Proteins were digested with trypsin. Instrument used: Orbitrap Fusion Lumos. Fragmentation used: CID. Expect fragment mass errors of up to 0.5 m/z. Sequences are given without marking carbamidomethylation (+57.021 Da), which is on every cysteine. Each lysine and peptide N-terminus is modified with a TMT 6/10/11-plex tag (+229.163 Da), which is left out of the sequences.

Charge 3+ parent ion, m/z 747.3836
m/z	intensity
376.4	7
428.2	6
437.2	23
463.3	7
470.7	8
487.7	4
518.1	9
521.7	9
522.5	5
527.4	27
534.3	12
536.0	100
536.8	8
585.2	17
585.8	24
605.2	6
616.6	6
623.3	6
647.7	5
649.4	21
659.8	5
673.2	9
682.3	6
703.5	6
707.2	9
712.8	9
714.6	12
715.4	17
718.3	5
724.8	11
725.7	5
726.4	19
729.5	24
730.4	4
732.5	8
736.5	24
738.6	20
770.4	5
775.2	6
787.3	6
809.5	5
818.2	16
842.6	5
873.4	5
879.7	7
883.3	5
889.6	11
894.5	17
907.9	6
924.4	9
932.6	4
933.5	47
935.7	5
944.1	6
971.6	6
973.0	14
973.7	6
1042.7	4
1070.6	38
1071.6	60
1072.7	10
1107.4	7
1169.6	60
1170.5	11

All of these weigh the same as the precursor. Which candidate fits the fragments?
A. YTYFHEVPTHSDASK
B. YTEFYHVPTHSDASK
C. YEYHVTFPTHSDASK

Answer: B (YTEFYHVPTHSDASK). The number of matched b and y ions is 19 for A, 21 for B and 16 for C.

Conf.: secure
Annotated peaks: y(1) = 376.4 | y(2) = 463.3 | y(7) 2+ = 487.7 | y(3) = 534.3 | b(6) 2+ or y(8) 2+ = 536.0 | b(3)-H2O = 605.2 | b(3) = 623.3 | y(4) = 649.4 | y(5)-H2O = 718.3 | y(5) = 736.5 | b(4) = 770.4 | y(12) 2+ = 809.5 | y(6) = 873.4 | b(13) 2+ = 889.6 | b(5) = 933.5 | b(6) = 1070.6 | y(8) = 1071.6 | y(8) iso1 = 1072.7 | b(7) = 1169.6